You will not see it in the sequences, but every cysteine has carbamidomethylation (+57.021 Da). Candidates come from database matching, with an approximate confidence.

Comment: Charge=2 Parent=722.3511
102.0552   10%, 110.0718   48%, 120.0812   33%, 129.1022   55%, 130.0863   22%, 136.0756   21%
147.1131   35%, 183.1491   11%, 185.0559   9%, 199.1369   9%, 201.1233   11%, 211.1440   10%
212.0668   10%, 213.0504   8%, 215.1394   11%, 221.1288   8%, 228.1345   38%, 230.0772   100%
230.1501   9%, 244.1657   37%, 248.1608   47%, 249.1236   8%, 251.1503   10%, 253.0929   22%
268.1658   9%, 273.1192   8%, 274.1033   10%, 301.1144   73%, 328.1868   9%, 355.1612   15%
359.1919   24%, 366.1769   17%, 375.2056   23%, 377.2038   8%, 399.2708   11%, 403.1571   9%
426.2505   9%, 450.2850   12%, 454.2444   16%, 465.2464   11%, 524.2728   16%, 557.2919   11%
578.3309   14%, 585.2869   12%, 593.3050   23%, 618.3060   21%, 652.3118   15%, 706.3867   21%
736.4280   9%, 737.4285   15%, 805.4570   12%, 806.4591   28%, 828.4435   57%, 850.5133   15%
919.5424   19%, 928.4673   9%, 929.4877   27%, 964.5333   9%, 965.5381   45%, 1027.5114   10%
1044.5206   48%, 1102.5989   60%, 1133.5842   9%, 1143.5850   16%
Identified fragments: y1 +K (147.11), y2 +P (244.17), y3 +M (375.21), y5 +GW (618.31), y7 +PI (828.44), y8 +T (929.49), y8++ (465.25), y9 +D (1044.52), y10 +V (1143.59), b2 +DN (230.08), b3 +A (301.11), y1-H2O (129.10), y1-NH3 (130.09), b2-H2O (212.07), b2-NH3 (213.05), a3 (273.12), PIG internal (268.17), PIGW internal (454.24), PIGWM internal (585.29)
Suggested sequence: DNAVDTPIGWMPK, probability 0.99
PTMs: none | Formula: C64H98N16O20S | Monoisotopic mass: 1442.6864 Da | Bond coverage: 9 of 12 | From protein: Phosphoenolpyruvate carboxykinase [GTP] (pckG, A0A0B7H049) | Location: 532-544 | Measured neutral mass: 1442.688 Da

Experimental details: The peptides result from digestion with trypsin. The spectra were recorded on Q Exactive.